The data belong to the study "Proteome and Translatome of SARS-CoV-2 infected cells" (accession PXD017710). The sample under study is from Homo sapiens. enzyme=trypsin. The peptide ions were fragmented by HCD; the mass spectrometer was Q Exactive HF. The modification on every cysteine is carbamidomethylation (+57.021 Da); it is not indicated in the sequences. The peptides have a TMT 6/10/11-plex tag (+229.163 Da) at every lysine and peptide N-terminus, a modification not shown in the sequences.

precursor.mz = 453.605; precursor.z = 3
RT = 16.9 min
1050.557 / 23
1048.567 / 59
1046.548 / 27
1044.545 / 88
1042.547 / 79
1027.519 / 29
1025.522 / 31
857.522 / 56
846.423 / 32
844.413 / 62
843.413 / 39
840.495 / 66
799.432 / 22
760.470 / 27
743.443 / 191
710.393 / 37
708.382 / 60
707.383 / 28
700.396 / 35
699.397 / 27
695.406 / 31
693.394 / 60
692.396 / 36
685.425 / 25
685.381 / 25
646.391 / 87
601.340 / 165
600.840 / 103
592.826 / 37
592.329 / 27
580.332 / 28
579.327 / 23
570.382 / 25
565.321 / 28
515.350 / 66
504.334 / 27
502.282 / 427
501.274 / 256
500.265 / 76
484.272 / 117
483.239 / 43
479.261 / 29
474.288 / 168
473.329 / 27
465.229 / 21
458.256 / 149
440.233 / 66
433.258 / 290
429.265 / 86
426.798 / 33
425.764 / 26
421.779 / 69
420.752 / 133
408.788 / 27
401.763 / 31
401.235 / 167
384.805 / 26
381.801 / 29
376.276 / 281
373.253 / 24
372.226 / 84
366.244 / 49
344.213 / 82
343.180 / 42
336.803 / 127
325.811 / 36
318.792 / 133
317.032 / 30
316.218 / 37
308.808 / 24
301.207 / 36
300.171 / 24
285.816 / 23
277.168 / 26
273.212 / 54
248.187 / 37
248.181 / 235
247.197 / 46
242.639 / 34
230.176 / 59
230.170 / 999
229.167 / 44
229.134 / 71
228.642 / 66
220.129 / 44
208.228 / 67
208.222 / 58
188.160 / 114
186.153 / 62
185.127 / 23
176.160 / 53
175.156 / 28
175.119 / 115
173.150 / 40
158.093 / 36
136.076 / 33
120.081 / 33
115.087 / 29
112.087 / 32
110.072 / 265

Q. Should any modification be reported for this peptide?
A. No.

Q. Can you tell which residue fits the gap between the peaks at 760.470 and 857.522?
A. Between the peaks lies a gap of 97.052, matching proline (P), for which the residue mass is 97.053.

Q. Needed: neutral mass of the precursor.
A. 1357.793 Da, the result of (m/z minus 1.00728) times 3.

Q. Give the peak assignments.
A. y1 at 376.276; y4 at 760.470; y5 at 857.522; y5(2+) at 429.265; b1 at 344.213; b2 at 401.235; b3 at 502.282; y2-NH3 at 515.350; y3-NH3 at 646.391; y4-NH3 at 743.443; y4-NH3(2+) at 372.226; y5-NH3 at 840.495; y5-NH3(2+) at 420.752; b3-H2O at 484.272; a1 at 316.218; a3 at 474.288; imm(R-NH3) at 112.087; whole tag at 230.170

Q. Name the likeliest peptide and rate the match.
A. NGTPPMRK - 0.98

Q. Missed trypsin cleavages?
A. The count is 1, after R7.